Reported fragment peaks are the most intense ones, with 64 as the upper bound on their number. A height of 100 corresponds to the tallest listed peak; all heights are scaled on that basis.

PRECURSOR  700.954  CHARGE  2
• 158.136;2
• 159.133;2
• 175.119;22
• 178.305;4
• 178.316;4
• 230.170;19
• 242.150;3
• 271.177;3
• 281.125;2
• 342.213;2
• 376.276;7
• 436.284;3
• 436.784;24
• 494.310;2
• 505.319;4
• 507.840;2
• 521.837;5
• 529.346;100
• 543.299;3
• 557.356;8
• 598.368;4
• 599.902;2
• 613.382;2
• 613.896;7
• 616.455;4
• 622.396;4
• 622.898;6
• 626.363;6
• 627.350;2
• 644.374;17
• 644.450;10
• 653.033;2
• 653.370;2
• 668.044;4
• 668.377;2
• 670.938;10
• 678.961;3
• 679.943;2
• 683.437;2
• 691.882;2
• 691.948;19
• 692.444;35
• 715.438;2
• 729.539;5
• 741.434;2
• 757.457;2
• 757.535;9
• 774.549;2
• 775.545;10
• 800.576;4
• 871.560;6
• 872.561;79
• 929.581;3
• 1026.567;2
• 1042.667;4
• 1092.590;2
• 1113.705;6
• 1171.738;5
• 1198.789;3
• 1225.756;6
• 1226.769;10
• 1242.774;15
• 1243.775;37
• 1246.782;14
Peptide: [TMT6plex]-GK[TMT6plex]LN[Deamidated]GIALR - near certain, 99%
Molecular formula: C57[13C]8H115N15[15N]2O16 | Theoretical neutral mass: 1399.8917 Da | Share of listed intensity explained: 65% | Bonds covered: 7 of 8 | Observed mass: 1399.893 Da
Assigned peaks:
mz,ion
529.346,y5
872.561,b4
692.444,precursor-NH3++
436.784,b4++
175.119,y1
230.170,whole tag
691.948,precursor-H2O++
644.374,y6
644.450,b2
757.535,b3
557.356,b7++
613.896,b8++
1113.705,b7
729.539,a3
521.837,b6++
616.455,a2
1042.667,b6
271.177,y2-NH3
929.581,b5
242.150,GIA internal
342.213,y3-NH3
627.350,y6-NH3
757.457,y7

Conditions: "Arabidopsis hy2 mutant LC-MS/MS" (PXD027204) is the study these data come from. Organism(s): Arabidopsis thaliana. Sample details: strain: Col-4; material: seedlings; genotype: wild type; medium: half-strength Murashige and Skoog, 1% sucrose, agar; fraction: 5. Proteolysis was carried out with trypsin. How were the spectra acquired? On Orbitrap Fusion Lumos, using HCD.